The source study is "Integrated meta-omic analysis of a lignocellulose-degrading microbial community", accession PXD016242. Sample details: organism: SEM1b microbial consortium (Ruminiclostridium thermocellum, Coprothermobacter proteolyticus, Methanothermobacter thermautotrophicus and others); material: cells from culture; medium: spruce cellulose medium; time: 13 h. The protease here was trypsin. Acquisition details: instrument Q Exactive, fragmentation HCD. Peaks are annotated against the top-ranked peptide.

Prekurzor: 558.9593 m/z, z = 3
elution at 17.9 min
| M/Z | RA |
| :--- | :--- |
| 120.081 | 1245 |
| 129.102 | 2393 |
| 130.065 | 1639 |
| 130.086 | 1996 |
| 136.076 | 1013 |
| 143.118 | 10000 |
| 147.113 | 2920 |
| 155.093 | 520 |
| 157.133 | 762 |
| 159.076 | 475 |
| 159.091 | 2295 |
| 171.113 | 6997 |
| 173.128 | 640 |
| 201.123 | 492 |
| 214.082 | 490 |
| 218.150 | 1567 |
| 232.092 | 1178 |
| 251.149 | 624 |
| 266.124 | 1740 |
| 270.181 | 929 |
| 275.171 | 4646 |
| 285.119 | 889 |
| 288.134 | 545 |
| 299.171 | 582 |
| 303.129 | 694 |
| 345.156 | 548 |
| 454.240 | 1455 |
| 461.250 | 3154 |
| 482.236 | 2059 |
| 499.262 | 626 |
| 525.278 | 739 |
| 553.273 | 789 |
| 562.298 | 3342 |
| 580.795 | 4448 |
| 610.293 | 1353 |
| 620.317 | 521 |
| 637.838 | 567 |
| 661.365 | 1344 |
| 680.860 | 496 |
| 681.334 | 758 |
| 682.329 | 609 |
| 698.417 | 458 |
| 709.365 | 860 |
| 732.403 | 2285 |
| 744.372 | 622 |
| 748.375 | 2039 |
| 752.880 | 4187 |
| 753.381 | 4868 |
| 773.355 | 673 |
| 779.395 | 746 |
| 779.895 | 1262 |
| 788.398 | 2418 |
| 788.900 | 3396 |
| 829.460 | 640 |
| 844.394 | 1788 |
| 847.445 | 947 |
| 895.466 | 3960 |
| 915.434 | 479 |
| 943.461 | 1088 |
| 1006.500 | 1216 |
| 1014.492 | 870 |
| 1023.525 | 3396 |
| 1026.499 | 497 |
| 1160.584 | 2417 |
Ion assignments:
143.118 → a2
171.113 → b2
753.381 → y14²⁺ M+1
275.171 → y3
580.795 → y10²⁺
752.880 → y14²⁺
895.466 → y8
788.900 → y15²⁺ M+1
1023.525 → y9
562.298 → y5
461.250 → y4
147.113 → y1
788.398 → y15²⁺
1160.584 → y10
129.102 → y1-H2O
159.091 → imm(W)
732.403 → y7
130.086 → y1-NH3
266.124 → int(HQ)
218.150 → y2
661.365 → y6
779.895 → y15-H2O²⁺ M+1
1006.500 → y9-NH3
232.092 → int(SGS)
943.461 → b9
136.076 → imm(Y)
1014.492 → b10
709.365 → y13²⁺
779.395 → y15-H2O²⁺
303.129 → int(ASGS)
251.149 → int(IH)
744.372 → y14-NH3²⁺
345.156 → int(TWG)
288.134 → int(TW)
201.123 → y2-NH3
214.082 → int(SGS-H2O)
159.076 → int(AS)
Top hit: VASGSIHQYAVTWGAK (confidence 99%)
Formula: C76H115N21O22; Calculated mass: 1673.8526 Da; Matched intensity: 78%; Backbone bonds with an ion: 13 of 15; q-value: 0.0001; Protein: Aminotransferase (Cthe_2793, A3DJ63); Organism: Acetivibrio thermocellus; Observed mass: 1673.856 Da